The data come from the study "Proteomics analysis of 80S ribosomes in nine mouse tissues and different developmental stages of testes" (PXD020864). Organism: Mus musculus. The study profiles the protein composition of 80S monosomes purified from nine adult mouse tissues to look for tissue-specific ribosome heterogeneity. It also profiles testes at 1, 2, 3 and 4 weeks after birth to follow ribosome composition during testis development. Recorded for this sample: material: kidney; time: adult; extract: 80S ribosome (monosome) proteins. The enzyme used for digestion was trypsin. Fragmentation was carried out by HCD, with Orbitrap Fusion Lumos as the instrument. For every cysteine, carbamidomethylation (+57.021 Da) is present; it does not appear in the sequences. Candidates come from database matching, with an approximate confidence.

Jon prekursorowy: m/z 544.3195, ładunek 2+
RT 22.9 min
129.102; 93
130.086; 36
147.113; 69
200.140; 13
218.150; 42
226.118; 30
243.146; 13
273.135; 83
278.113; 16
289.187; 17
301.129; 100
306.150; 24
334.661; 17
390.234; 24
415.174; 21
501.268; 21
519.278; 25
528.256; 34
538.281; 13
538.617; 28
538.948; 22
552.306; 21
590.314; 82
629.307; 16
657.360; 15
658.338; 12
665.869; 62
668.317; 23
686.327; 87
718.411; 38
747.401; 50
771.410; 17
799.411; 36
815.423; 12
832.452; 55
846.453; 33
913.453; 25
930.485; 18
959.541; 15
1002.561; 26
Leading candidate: KIETEVAGLK - probable
Mods: none; Calculated monoisotopic mass: 1086.6285 Da; Intensity explained: 19%; Bonds covered: 4 of 9; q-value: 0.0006; Protein: Mitochondrial calcium uniporter regulator 1 (Mcur1, Q9CXD6); Position in protein: 298-307; Organism: Mus musculus; Neutral mass: 1086.624 Da; Order not fixed by the main ion series: E3-A7, G8-L9
Ion assignments:
| m/z | ion |
|---|---|
| 129.102 | y1-H2O |
| 130.086 | y1-NH3 |
| 147.113 | y1 |
| 771.410 | b7 |
| 846.453 | y8 |
| 959.541 | y9 |
Probably mixed in: HYGGLTGLNKAETAAK (3+, m/z 544.29): y2 218.150, y3 289.187, b2 301.129, y4 390.234, b4 415.174, y5 519.278, b5 528.256, y6 590.314, b6 629.307, b7 686.327, y7 718.411, b8 799.411, y8 832.452, b9 913.453, y10 1002.561